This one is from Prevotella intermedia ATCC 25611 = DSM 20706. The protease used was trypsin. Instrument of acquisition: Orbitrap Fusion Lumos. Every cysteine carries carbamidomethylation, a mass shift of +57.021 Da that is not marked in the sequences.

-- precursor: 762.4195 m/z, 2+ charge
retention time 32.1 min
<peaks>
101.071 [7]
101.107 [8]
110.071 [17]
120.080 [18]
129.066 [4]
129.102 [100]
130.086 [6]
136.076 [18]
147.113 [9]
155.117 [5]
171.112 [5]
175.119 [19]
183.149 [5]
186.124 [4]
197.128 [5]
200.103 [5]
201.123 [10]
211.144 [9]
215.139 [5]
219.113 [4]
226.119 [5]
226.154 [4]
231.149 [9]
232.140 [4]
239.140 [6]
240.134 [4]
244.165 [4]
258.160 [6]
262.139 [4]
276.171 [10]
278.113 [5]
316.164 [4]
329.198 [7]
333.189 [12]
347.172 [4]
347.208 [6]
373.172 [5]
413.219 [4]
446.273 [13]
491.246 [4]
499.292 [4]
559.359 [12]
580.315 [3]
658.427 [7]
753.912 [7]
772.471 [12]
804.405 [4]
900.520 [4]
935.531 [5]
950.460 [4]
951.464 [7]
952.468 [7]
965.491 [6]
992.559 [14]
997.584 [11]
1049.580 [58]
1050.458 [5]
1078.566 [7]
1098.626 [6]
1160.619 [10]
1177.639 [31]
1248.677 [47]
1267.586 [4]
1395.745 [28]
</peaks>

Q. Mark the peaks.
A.
ion	m/z
immonium Q	101.071
a1	101.107
immonium F	120.080
immonium Y	136.076
y1	175.119
IT-18 internal	197.128
AQ internal	200.103
IT internal	215.139
FA internal	219.113
y2	232.140
b2-18	258.160
b2	276.171
YN internal	278.113
y3-17	316.164
b3-18	329.198
y3	333.189
FAQ internal	347.172
b3	347.208
y4	446.273
y5	559.359
y11-18^2	580.315
y6	658.427
parent-17^2	753.912
y7	772.471
y8	935.531
b9	965.491
y9	992.559
y10	1049.580
b10	1078.566
y11-17	1160.619
y11	1177.639
y12	1248.677
y13	1395.745

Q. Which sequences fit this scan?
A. KFAQGGYNVIITGR (secure)

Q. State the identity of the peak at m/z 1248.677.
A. m/z 1248.677: y12, the last 12 residues (AQGGYNVIITGR), charge 1+.

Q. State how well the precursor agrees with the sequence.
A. Computed m/z 762.4201, giving -0.8 ppm error.